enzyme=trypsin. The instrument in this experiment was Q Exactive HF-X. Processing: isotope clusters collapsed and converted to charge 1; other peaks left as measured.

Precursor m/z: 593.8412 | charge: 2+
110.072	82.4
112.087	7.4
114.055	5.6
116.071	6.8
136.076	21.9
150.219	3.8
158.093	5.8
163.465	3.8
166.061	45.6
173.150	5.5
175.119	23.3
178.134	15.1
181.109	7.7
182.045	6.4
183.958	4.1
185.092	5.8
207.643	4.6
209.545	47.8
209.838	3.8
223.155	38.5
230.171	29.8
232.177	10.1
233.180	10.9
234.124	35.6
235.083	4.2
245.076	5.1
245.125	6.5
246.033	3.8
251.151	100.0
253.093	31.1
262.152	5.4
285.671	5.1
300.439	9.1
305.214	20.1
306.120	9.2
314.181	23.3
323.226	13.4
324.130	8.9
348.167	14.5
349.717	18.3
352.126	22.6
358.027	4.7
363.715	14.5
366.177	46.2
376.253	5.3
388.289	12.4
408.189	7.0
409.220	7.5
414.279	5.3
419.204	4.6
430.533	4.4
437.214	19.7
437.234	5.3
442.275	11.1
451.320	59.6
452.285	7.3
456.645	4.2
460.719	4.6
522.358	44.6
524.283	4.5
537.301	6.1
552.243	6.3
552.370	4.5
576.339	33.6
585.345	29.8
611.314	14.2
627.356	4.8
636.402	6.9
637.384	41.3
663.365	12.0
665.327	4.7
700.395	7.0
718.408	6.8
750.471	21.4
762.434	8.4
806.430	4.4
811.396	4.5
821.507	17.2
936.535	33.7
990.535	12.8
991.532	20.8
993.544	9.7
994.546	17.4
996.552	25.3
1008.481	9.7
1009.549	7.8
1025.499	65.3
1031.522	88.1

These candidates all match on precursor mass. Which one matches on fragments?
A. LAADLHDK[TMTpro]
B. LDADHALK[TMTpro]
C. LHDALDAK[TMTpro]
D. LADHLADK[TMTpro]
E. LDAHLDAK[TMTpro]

C, peptide LHDALDAK[TMTpro]. Ion matches (b and y): 2 for A, 3 for B, 11 for C, 5 for D and 7 for E.

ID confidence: 0.99
Identified fragments: 110.072 (immonium H); 223.155 (a_2+); 251.151 (b_2+); 305.214 (intact tag); 324.130 (int(HDA)); 348.167 (b_3-H2O+); 366.177 (b_3+); 409.220 (a_4+); 419.204 (b_4-H2O+); 437.214 (b_4+); 451.320 (y_1+); 522.358 (y_2+); 537.301 (y_7++); 637.384 (y_3+); 665.327 (b_6+); 750.471 (y_4+); 821.507 (y_5+); 936.535 (y_6+)